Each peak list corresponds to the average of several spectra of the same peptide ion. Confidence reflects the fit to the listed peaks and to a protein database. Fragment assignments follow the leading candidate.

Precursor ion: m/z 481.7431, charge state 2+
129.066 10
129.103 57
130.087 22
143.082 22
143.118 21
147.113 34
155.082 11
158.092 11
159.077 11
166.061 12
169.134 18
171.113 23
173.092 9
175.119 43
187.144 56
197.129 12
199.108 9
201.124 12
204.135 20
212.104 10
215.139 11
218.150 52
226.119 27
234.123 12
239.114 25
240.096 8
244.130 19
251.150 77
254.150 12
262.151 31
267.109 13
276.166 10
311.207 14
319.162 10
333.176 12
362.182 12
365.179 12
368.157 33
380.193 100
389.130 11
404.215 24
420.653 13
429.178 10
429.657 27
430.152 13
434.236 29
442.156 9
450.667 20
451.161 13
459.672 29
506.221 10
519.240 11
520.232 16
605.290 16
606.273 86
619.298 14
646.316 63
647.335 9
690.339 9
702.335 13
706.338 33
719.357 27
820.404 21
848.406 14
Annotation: y(1) +K at 147.113; y(2) +A at 218.150; y(3) +D at 333.176; y(4) +A at 404.215; y(5) +D at 519.240; y(6) +S at 606.273; y(7) +L at 719.357; y(8) +T at 820.404; b(2) +AA at 143.082; b(3) +T at 244.130; y(1)-H2O at 129.103; y(1)-NH3 at 130.087; y(2)-NH3 at 201.124; y(7)-NH3 at 702.335; b(3)-H2O at 226.119; internal SDAD at 389.130
Sequence: AATLSDADAK
Confidence: 99%
PTMs: none
Molecular formula: C39H67N11O17
Cleavages seen: 8 of 9
Taxon: Escherichia coli

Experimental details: This sample is of Escherichia coli origin. The experiment used HCD for fragmentation.